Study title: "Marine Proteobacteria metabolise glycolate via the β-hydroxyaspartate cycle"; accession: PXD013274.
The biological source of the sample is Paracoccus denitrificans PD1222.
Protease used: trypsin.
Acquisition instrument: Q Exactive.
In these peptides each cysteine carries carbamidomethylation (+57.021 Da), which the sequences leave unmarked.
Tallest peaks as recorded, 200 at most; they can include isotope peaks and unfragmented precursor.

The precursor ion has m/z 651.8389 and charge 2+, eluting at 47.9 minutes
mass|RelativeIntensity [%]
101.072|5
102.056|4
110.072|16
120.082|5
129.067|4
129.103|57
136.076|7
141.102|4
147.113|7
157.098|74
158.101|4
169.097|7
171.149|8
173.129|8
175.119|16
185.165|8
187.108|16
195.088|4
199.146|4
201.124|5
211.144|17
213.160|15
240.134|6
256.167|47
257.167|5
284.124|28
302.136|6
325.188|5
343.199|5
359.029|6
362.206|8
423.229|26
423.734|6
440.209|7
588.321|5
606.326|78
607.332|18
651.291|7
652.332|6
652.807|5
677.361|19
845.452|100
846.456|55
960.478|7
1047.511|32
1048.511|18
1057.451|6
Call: GVVSDPAAPFGGTK, confident, 99%
PTMs: none | Chemical formula: C58H91N15O19 | Bonds covered: 8 of 13 | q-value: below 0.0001 | Protein: Succinate semialdehyde dehydrogenase (Pden_0243, A1AYL3) | Protein positions: 453-466 | Measured neutral mass: 1301.663 Da
Peak annotations:
120.082  imm F
129.103  a2
141.102  int(PA-CO)
147.113  y1
157.098  b2
158.101  b2 13C
169.097  int(PA)
171.149  int(VV-CO)
187.108  int(VS)
199.146  int(VV)
240.134  int(PAA)
256.167  b3
284.124  int(DPA)
302.136  int(VSD)
325.188  b4-H2O
343.199  b4
362.206  y4
423.229  y9^2+
423.734  y9^2+ 13C
440.209  b5-H2O
588.321  y6-H2O
606.326  y6
607.332  y6 13C
677.361  y7
845.452  y9
846.456  y9 13C
960.478  y10
1047.511  y11
1048.511  y11 13C